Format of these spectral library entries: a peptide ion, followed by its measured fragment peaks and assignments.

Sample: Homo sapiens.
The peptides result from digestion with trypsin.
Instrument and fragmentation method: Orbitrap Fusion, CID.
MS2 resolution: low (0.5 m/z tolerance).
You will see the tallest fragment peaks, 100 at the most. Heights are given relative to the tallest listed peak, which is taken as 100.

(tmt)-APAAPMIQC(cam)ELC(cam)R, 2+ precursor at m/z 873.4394
(273.23 | 6.7) a_1
(301.31 | 21.0) b_1
(359.31 | 7.4)
(360.22 | 4.2)
(402.30 | 3.9)
(441.34 | 5.0) a_3
(448.26 | 4.3) y_3
(469.36 | 12.8) b_3
(472.32 | 6.0)
(473.34 | 3.8)
(512.40 | 4.8) a_4
(540.38 | 20.9) b_4
(541.51 | 3.8) b_4 M+1
(572.32 | 3.9)
(603.81 | 9.9) y_9^2
(628.40 | 13.9)
(629.37 | 13.7)
(630.55 | 11.0)
(632.38 | 3.9)
(633.31 | 3.9)
(639.34 | 4.1) y_10^2
(671.33 | 4.6)
(718.28 | 6.1)
(723.41 | 10.1) y_12^2
(737.20 | 4.6) y_5
(760.27 | 4.7)
(761.28 | 3.8)
(762.29 | 5.0)
(768.29 | 8.6) b_6
(813.31 | 6.1)
(814.37 | 8.2)
(815.49 | 7.9)
(816.41 | 6.6)
(817.49 | 5.2)
(818.45 | 6.7)
(819.41 | 9.7)
(820.63 | 7.5)
(827.74 | 15.7)
(830.80 | 4.1)
(833.12 | 5.8)
(837.72 | 11.5)
(841.34 | 7.9)
(842.43 | 3.8)
(847.05 | 8.7)
(848.27 | 7.5)
(849.80 | 4.1)
(850.76 | 6.1)
(852.10 | 14.3)
(853.44 | 4.8)
(855.57 | 15.4)
(857.57 | 8.7)
(864.40 | 30.1) parent-18^2
(881.28 | 3.8)
(904.22 | 8.3)
(913.30 | 4.3)
(930.25 | 3.9)
(931.24 | 5.5)
(932.20 | 7.0)
(933.20 | 4.9)
(936.96 | 7.5)
(978.17 | 6.4)
(979.27 | 5.2)
(983.24 | 8.9)
(984.08 | 11.5)
(985.31 | 8.0)
(987.96 | 4.2)
(989.18 | 4.4)
(1009.21 | 4.7)
(1024.33 | 6.0)
(1028.17 | 5.8)
(1089.37 | 4.3)
(1112.28 | 4.8)
(1113.31 | 4.7)
(1115.20 | 4.9)
(1116.20 | 13.9)
(1117.21 | 21.0)
(1118.32 | 17.5)
(1206.27 | 49.8) y_9
(1207.75 | 13.1)
(1272.37 | 4.8)
(1273.41 | 9.3)
(1274.38 | 7.7)
(1277.35 | 11.9) y_10
(1298.44 | 6.6)
(1344.45 | 7.9)
(1348.46 | 3.9)
(1386.60 | 8.8)
(1387.57 | 10.2)
(1445.63 | 100.0) y_12
(1446.58 | 27.8) y_12 M+1
(1447.68 | 6.8)
(1516.76 | 11.2)
(1570.82 | 4.4)
(1571.83 | 7.9) b_12
(1586.82 | 4.7)
(1587.79 | 15.9)
(1588.79 | 18.1)
(1589.80 | 14.3)
(1590.80 | 15.1)
(1591.76 | 10.3)
Match probability: 0.99

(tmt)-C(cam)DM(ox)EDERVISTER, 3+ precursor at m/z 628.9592
(376.24 | 1.8)
(430.85 | 5.1) y_7^2
(470.85 | 3.4)
(477.31 | 1.1)
(486.45 | 4.6)
(490.24 | 1.1)
(492.34 | 1.5)
(495.44 | 51.1) y_8^2
(498.63 | 2.2)
(505.25 | 3.8) b_2
(506.26 | 1.2) b_2 M+1
(532.95 | 2.4)
(540.14 | 1.5)
(550.90 | 1.8)
(552.95 | 3.1) y_9^2
(554.03 | 2.0)
(556.81 | 1.3)
(559.42 | 3.3)
(562.28 | 3.2)
(563.31 | 1.7)
(565.56 | 2.2)
(568.18 | 1.2)
(569.34 | 1.4)
(570.43 | 1.1)
(571.32 | 2.2)
(575.41 | 3.9)
(576.54 | 1.1)
(577.36 | 1.1)
(579.14 | 3.9)
(580.27 | 1.5)
(583.35 | 1.9)
(584.24 | 1.1)
(585.35 | 1.9)
(586.76 | 1.1)
(588.09 | 4.5)
(590.30 | 1.6)
(591.33 | 2.0)
(592.98 | 2.5)
(593.69 | 2.3)
(594.38 | 1.3)
(596.96 | 27.1)
(598.86 | 5.1)
(600.32 | 1.2)
(601.81 | 4.6)
(603.27 | 1.2)
(604.57 | 1.5)
(605.46 | 2.7) y_5
(606.34 | 1.9)
(606.98 | 2.2)
(607.78 | 100.0)
(609.65 | 1.3)
(611.00 | 9.2)
(612.42 | 2.5)
(613.60 | 5.8)
(614.58 | 1.5)
(615.34 | 1.4)
(616.00 | 1.1)
(617.13 | 7.5)
(618.02 | 2.7)
(619.76 | 9.6)
(620.64 | 6.5)
(622.93 | 2.5)
(658.98 | 4.0)
(690.91 | 6.8) y_11^2
(704.46 | 2.3) y_6
(781.18 | 1.3)
(810.29 | 1.4)
(823.59 | 1.2)
(824.32 | 2.0)
(832.33 | 11.7)
(846.75 | 1.4)
(855.80 | 6.7)
(864.24 | 2.2)
(881.26 | 1.4)
(882.26 | 1.1)
(896.19 | 11.6) b_5
(897.28 | 2.2) b_5 M+1
Match probability: 0.99

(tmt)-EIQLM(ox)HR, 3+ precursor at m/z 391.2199
(149.01 | 5.9)
(156.75 | 1.8)
(167.01 | 1.2)
(175.12 | 4.3) y_1
(198.16 | 1.5)
(222.73 | 2.7)
(230.28 | 3.3)
(254.90 | 3.0)
(261.17 | 1.0)
(262.09 | 1.0)
(279.14 | 4.5)
(286.72 | 7.0) y_4^2
(287.39 | 1.7)
(300.89 | 9.9) b_3^2
(310.05 | 3.6)
(312.22 | 12.1) y_2
(313.22 | 1.3)
(318.60 | 1.7)
(320.13 | 2.7)
(327.19 | 1.7)
(333.28 | 1.0)
(334.78 | 1.3)
(341.62 | 2.0)
(342.47 | 6.6)
(346.49 | 1.2)
(348.21 | 1.1)
(350.92 | 1.9)
(353.20 | 1.0)
(355.31 | 1.9)
(357.51 | 6.5)
(359.22 | 7.5) b_1
(360.23 | 1.4) b_1 M+1
(360.95 | 1.8)
(363.09 | 3.4)
(364.33 | 28.7)
(368.52 | 1.1)
(370.02 | 100.0)
(370.83 | 4.0)
(371.68 | 1.3)
(373.19 | 5.1)
(374.24 | 3.4)
(375.35 | 1.3)
(376.25 | 5.6)
(377.31 | 3.0)
(379.77 | 3.7)
(380.98 | 1.5)
(382.29 | 3.9)
(383.34 | 1.2)
(384.79 | 1.8)
(385.58 | 40.1) parent-18^3
(395.26 | 5.1)
(396.35 | 1.1)
(407.34 | 2.3) y_6^2
(422.47 | 1.2)
(454.28 | 1.2)
(459.17 | 16.7) y_3
(460.41 | 4.6)
(469.71 | 1.0)
(472.28 | 20.4) b_2
(473.33 | 3.4) b_2 M+1
(476.48 | 1.6)
(485.43 | 2.3)
(489.35 | 11.6)
(490.41 | 2.5)
(499.44 | 4.8) b_6^2
(507.22 | 1.1)
(508.49 | 13.0)
(572.26 | 16.7) y_4
(573.47 | 5.5)
(600.36 | 22.2) b_3
(601.47 | 3.5) b_3 M+1
(713.54 | 5.8) b_4
(860.58 | 2.1) b_5
Match probability: 0.99

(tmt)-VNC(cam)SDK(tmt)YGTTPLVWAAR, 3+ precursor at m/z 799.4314
(230.36 | 4.8)
(329.35 | 6.6) b_1
(376.39 | 6.2)
(433.39 | 12.4)
(459.41 | 8.1)
(503.39 | 6.2) y_4
(504.68 | 9.6)
(515.52 | 6.1)
(561.47 | 9.4)
(565.02 | 7.0)
(582.18 | 14.0) b_6^2
(600.63 | 6.3)
(603.40 | 5.0) b_3
(623.54 | 5.9)
(648.33 | 5.5)
(649.30 | 5.9)
(650.08 | 7.6)
(657.46 | 15.7)
(658.88 | 13.8)
(663.78 | 16.7)
(692.07 | 17.2) b_8^2
(714.63 | 20.3)
(720.68 | 8.5)
(728.37 | 6.8)
(729.70 | 10.9)
(733.61 | 12.7) b_9-18^2
(735.47 | 6.1)
(741.68 | 12.3)
(743.02 | 17.1)
(748.17 | 5.0)
(755.28 | 9.8)
(756.92 | 4.9)
(762.09 | 8.4)
(764.16 | 25.7)
(767.07 | 4.8)
(768.01 | 55.5)
(769.44 | 6.0)
(770.19 | 5.3)
(771.23 | 16.3)
(773.40 | 4.6)
(774.95 | 17.5)
(778.97 | 37.1)
(781.87 | 7.2)
(783.86 | 15.9) b_10-18^2
(785.13 | 33.5)
(787.49 | 9.3) y_12-18^2 or b_5-18
(788.43 | 13.9)
(790.92 | 6.1)
(805.69 | 45.5)
(812.38 | 15.4) y_7
(813.45 | 8.8) y_7 M+1
(814.53 | 6.3)
(821.68 | 19.6)
(836.52 | 8.8)
(841.44 | 4.6) b_11^2
(844.89 | 9.6)
(850.57 | 15.2)
(859.22 | 9.5)
(861.71 | 5.5)
(862.48 | 5.0)
(867.55 | 9.9)
(871.47 | 22.8)
(873.72 | 16.1)
(879.68 | 11.5)
(884.29 | 13.9)
(892.54 | 17.5)
(898.40 | 54.7) b_12^2
(905.69 | 7.2)
(913.17 | 10.7)
(914.39 | 5.9)
(916.03 | 4.6)
(922.37 | 60.6)
(933.52 | 7.0)
(941.54 | 32.8)
(947.80 | 43.0) b_13^2
(963.56 | 6.5)
(970.27 | 4.7)
(976.55 | 8.8)
(977.95 | 7.3)
(1014.26 | 5.7)
(1015.59 | 5.3)
(1025.97 | 7.4)
(1034.84 | 40.9) y_16^2
(1040.92 | 16.5) b_14^2
(1071.28 | 13.8)
(1072.58 | 13.7)
(1076.37 | 15.5) b_15^2
(1084.30 | 23.4)
(1089.36 | 5.5)
(1111.04 | 14.3)
(1112.01 | 21.8) b_16^2
(1113.22 | 13.3)
(1120.23 | 100.0)
(1121.70 | 79.8)
(1222.35 | 5.1)
(1234.37 | 5.3)
(1235.68 | 7.0)
(1434.74 | 4.9)
(1435.70 | 5.1)
(1437.74 | 5.7)
Match probability: 0.99

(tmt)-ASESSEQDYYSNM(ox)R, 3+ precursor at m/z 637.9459
(244.15 | 4.2)
(251.14 | 2.2)
(258.13 | 2.4)
(299.19 | 1.9)
(301.25 | 2.0) b_1
(322.20 | 4.2) y_2
(328.20 | 4.0)
(343.79 | 4.7)
(372.30 | 2.7)
(373.23 | 2.2)
(376.52 | 2.5)
(388.36 | 2.0)
(392.78 | 8.2)
(401.92 | 15.6)
(410.75 | 9.5) b_6^2
(416.39 | 2.9)
(419.28 | 2.6)
(425.36 | 10.6) y_6^2
(436.24 | 18.4) y_3
(437.15 | 2.7) y_3 M+1
(456.85 | 4.6)
(459.28 | 3.3)
(460.20 | 2.4)
(465.82 | 3.2)
(473.54 | 2.0)
(474.88 | 9.9) b_7^2
(482.93 | 6.8)
(505.72 | 9.3)
(514.58 | 5.5)
(517.34 | 9.4) b_3
(518.43 | 2.7) b_3 M+1
(523.41 | 90.9) b_8-18^2 or y_4
(529.25 | 3.4)
(532.37 | 38.2) b_8^2
(537.96 | 13.1)
(547.12 | 25.8) y_8^2
(574.08 | 1.9)
(584.22 | 2.1)
(585.38 | 2.0)
(586.36 | 3.2)
(587.38 | 2.7)
(589.06 | 3.3)
(590.90 | 2.5)
(593.13 | 2.2)
(596.19 | 10.4)
(599.86 | 7.3)
(602.53 | 12.5)
(605.12 | 51.9) b_9-18^2
(607.32 | 1.9)
(608.27 | 3.5)
(611.06 | 13.2) y_9^2
(613.97 | 84.8) b_9^2
(615.53 | 2.6)
(616.74 | 31.9)
(618.63 | 2.5)
(620.18 | 16.6)
(621.74 | 2.2)
(622.93 | 5.8)
(624.73 | 2.5)
(626.39 | 24.5)
(629.09 | 11.0)
(654.97 | 3.6)
(668.13 | 3.7)
(669.31 | 3.8)
(672.98 | 10.8)
(674.30 | 1.9)
(677.34 | 2.3)
(681.18 | 2.0)
(686.22 | 100.0) y_5
(687.32 | 22.3) y_5 M+1
(691.26 | 18.0) b_5
(692.29 | 3.7) b_5 M+1
(695.44 | 59.3) b_10^2
(724.84 | 1.8)
(730.05 | 6.1)
(738.93 | 22.1) b_11^2
(753.82 | 2.3)
(802.19 | 1.8)
(818.20 | 4.9)
(819.12 | 2.3)
(820.28 | 27.6) b_6
(821.51 | 5.3)
(849.15 | 23.9) y_6
(850.35 | 6.9) y_6 M+1
(860.47 | 2.6)
(869.43 | 14.3) b_13^2
(877.51 | 4.0)
(878.32 | 2.2)
(946.12 | 2.9)
(948.20 | 9.0) b_7
(949.44 | 2.6)
(964.11 | 20.2) y_7
(965.20 | 6.7) y_7 M+1
(1045.16 | 1.9)
(1046.23 | 2.6)
(1063.11 | 26.3)
(1064.17 | 11.2)
(1092.49 | 5.4) y_8
(1226.28 | 9.5) b_9
(1227.18 | 4.9) b_9 M+1
Match probability: 0.99